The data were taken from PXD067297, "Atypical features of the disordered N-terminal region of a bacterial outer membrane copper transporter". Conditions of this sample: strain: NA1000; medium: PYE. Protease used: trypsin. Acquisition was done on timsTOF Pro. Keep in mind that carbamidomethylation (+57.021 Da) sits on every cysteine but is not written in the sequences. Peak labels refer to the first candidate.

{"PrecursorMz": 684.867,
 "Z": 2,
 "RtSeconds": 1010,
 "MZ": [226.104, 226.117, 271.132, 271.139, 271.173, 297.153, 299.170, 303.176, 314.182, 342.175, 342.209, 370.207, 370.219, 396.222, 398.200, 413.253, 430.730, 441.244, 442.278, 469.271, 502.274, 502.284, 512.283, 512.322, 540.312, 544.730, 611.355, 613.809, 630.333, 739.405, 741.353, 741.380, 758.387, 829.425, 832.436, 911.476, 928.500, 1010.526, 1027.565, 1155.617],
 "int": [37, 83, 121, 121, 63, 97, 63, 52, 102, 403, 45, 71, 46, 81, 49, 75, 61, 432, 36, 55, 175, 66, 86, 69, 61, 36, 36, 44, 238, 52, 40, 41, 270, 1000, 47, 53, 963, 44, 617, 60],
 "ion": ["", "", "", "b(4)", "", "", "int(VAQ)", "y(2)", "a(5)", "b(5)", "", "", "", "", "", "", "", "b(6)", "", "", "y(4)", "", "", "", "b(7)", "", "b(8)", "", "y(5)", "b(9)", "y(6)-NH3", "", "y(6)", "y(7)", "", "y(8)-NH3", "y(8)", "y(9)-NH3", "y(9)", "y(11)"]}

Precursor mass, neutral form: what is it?
The value is 1367.719 Da, the product of (m/z − 1.00728) and 2.

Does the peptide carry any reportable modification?
No, none to report.

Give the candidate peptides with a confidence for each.
AAAGAVVAQQQAQR, probability 0.99

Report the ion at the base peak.
m/z 829.425 is y(7): the last 7 residues (AQQQAQR), charge 1+.